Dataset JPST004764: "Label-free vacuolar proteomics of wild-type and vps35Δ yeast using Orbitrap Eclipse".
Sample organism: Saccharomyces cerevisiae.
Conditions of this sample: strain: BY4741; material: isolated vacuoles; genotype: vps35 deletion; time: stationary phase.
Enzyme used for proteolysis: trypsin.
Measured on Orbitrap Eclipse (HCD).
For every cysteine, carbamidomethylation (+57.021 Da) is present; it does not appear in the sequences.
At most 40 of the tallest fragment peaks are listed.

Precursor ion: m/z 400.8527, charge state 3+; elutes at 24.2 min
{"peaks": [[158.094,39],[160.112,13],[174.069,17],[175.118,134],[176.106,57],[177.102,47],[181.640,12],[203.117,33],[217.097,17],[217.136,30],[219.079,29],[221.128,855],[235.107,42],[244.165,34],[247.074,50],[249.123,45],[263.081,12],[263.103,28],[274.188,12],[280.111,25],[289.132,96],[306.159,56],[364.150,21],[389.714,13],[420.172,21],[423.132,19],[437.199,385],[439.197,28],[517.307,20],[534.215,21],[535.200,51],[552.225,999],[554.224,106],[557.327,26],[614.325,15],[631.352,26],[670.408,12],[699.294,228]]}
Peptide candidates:
  CFDFNDVRK (fairly confident)
PTMs: only the fixed ones | Elemental formula: C52H77N15O16S | Calculated monoisotopic mass: 1199.5393 Da | Precursor error: -2.6 ppm | Intensity explained: 3% | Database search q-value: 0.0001 | Protein match: Tricalbin-3 (TCB3, Q03640) | Protein positions: 564-572
Matched peaks: 280.111 [a_2+], 389.714 [y_6++], 423.132 [b_3+], 517.307 [y_4+], 614.325 [y_5-NH3+], 631.352 [y_5+]